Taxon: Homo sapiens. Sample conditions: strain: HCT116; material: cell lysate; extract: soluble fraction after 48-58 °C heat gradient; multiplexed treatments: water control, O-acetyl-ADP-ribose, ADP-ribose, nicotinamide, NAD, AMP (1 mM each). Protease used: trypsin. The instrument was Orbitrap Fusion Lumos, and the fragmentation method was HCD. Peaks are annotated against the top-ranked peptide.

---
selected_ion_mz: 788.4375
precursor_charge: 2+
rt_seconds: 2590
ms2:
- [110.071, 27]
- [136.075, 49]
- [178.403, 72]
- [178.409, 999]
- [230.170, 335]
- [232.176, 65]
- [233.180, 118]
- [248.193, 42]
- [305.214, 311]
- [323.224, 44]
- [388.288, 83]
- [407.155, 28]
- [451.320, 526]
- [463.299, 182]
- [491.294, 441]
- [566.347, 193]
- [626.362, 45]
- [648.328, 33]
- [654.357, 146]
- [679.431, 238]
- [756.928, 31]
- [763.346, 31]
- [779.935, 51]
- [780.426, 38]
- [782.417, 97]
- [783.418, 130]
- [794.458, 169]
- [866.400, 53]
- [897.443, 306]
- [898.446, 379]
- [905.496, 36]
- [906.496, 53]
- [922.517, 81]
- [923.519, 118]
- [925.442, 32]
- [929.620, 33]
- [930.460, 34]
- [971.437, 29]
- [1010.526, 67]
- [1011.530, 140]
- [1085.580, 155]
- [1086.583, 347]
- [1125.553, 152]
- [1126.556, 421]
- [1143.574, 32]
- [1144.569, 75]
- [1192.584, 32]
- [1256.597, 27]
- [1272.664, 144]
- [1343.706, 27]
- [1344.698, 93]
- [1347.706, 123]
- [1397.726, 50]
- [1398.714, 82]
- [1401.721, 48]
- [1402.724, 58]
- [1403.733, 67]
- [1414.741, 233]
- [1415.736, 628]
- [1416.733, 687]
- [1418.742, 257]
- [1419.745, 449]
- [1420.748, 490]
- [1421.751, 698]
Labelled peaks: 451.32 is y1; 566.35 is y2; 679.43 is y3; 794.46 is y4; 922.52 is y5; 1085.58 is y6; 491.29 is b1; 654.36 is b2; 782.42 is b3; 897.44 is b4; 1010.53 is b5; 1125.55 is b6; 905.50 is y5-17; 463.30 is a1; 626.36 is a2; 407.16 is internal YQD; 136.08 is Imm-Y; 305.21 is whole tag
Candidate sequences:
1) [TMTpro]-WYQDLDK[TMTpro]	very strong, 99%
Mods: a TMTpro tag on the N-terminus and a TMTpro tag on K7
Chemical formula: C61[13C]14H112N12[15N]4O20
Share of listed intensity explained: 29%
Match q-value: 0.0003
Protein match: Prenylcysteine oxidase 1-like (PCYOX1L, Q8NBM8)
Organism: Homo sapiens
Order not fixed by the main ion series: none